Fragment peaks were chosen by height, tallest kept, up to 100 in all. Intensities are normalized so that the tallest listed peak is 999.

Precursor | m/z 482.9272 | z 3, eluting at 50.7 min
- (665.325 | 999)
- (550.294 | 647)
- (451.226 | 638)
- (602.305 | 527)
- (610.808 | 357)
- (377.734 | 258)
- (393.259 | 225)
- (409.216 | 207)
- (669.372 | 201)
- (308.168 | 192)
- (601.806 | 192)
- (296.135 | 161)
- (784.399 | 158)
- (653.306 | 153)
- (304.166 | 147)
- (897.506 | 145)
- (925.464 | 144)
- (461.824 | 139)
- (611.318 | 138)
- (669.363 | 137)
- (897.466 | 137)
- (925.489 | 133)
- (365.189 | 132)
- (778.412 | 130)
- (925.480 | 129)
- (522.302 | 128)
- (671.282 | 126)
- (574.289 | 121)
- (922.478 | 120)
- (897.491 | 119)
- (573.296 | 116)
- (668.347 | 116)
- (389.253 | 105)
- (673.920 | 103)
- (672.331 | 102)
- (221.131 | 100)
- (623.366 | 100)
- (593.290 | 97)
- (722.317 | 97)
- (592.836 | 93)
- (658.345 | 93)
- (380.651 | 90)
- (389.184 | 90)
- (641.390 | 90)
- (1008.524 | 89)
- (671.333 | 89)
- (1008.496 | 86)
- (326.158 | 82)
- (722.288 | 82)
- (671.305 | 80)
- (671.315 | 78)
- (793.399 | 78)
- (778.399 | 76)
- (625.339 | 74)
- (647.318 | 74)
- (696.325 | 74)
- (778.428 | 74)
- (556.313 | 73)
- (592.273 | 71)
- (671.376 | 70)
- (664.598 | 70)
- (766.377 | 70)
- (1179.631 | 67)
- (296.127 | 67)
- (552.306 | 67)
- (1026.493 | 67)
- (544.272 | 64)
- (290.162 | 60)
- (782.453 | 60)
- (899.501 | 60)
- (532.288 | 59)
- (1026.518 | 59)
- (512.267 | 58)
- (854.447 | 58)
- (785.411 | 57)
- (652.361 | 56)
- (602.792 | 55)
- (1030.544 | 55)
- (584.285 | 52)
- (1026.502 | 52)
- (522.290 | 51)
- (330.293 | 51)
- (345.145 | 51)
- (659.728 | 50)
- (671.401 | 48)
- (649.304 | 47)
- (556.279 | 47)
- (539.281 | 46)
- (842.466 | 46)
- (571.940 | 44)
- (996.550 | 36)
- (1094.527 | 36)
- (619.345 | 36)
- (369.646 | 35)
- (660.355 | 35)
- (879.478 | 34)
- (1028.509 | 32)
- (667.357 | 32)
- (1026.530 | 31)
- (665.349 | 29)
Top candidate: IIGHTFIDVFER
Assignment confidence: 0.99
Formula: C68H103N17O18 | Monoisotopic mass: 1445.7667 Da | Precursor error: -4.8 ppm | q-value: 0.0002 | From protein: GMP synthase [glutamine-hydrolyzing] (guaA, A0ABY6HYM2) | Location: 301-312 | Observed mass: 1445.760 Da | Residues whose order the peaks leave open: G3-H4, E11-R12
Explained peaks:
- 665.325: y5
- 550.294: y4
- 451.226: y3
- 602.305: y10-NH3²⁺
- 610.808: y10²⁺
- 669.372: b6
- 601.806: y10-H2O²⁺
- 296.135: int GHT
- 304.166: y2
- 778.412: y6
- 925.480: y7
- 522.302: b5
- 897.491: b8
- 573.296: y9-H2O²⁺
- 658.345: y11-H2O²⁺
- 1008.524: y8-H2O
- 647.318: y5-H2O
- 782.453: b7
- 532.288: y4-H2O
- 996.550: b9
- 879.478: b8-H2O
- 667.357: y11²⁺
- 1026.530: y8

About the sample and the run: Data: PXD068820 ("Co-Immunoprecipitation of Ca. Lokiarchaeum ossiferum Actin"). Taxonomy: Candidatus Lokiarchaeum ossiferum. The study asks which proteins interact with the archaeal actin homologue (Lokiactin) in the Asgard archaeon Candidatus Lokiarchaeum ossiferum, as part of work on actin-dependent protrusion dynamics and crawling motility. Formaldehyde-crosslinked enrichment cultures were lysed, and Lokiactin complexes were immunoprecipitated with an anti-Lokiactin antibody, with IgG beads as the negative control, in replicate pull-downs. Experimental condition: material: formaldehyde-crosslinked cell lysate; treatment: IgG beads (control); extract: immunoprecipitation, on-bead digest. enzyme=trypsin. The mass spectrometer used for acquisition was timsTOF HT.